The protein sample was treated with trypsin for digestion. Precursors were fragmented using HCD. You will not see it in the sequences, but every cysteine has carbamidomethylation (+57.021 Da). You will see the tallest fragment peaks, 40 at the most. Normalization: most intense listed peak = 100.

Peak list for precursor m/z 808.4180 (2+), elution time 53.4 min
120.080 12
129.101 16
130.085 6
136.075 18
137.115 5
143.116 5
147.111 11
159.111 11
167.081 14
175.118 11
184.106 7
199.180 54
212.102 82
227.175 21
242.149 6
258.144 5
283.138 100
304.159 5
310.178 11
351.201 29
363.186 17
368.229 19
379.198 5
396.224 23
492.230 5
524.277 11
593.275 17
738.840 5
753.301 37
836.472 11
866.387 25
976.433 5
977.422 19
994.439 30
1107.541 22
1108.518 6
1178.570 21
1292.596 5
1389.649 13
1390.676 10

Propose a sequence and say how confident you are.
LIPNAIQICTESEK
Certainty: secure
Also possible: none found

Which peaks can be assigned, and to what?
y1-18 129.101 | y1-17 130.085 | y1 147.111 | int(PN-28) 184.106 | a2 199.180 | int(PN) 212.102 | b2 227.175 | int(IQ) 242.149 | y2-18 258.144 | int(PNA) 283.138 | y3 363.186 | int(IPNA) 396.224 | y4 492.230 | int(PNAIQ) 524.277 | y5 593.275 | y6 753.301 | y7 866.387 | y8-18 976.433 | y8-17 977.422 | y8 994.439 | y9 1107.541 | y10 1178.570 | y11 1292.596 | y12 1389.649

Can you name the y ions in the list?
y1, y3, y4, y5, y6, y7, y8, y9, y10, y11 and y12.